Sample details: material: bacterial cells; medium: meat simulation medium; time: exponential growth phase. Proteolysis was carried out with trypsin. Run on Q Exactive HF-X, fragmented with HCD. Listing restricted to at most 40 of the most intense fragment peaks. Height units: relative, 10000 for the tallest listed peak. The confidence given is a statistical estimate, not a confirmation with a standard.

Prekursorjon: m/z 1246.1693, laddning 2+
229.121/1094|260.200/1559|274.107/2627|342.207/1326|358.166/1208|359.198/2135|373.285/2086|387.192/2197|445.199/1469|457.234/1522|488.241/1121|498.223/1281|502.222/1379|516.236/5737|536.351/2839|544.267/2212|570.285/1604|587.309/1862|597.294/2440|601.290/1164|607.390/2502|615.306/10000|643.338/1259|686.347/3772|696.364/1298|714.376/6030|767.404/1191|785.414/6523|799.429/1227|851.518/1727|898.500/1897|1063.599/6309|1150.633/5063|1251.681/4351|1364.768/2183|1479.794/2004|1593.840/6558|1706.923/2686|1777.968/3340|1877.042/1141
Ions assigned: 615.306 b6; 1593.840 y14; 785.414 b8; 1063.599 y9; 714.376 b7; 516.236 b5; 1150.633 y10; 1251.681 y11; 1777.968 y16; 536.351 y4; 1706.923 y15; 274.107 b3; 607.390 y5; 597.294 b6-H2O; 387.192 b4; 1364.768 y12; 359.198 a4; 373.285 y3; 1479.794 y13; 898.500 b9; 587.309 a6; 851.518 y7; 260.200 y2; 457.234 int. DIEV; 445.199 int. SDIE; 342.207 int. IEV; 696.364 b7-H2O; 498.223 b5-H2O; 358.166 int. DIE; 767.404 b8-H2O; 1877.042 y17; 488.241 a5; 229.121 int. DI
Best hit: ASDIEVVAINDLTSPDMLAYLLK - 0.99
Calculated monoisotopic mass: 2490.2927 Da
Precursor mass error: +12.6 ppm
Cleavages seen: 17 of 22
Precursor neutral mass: 2490.324 Da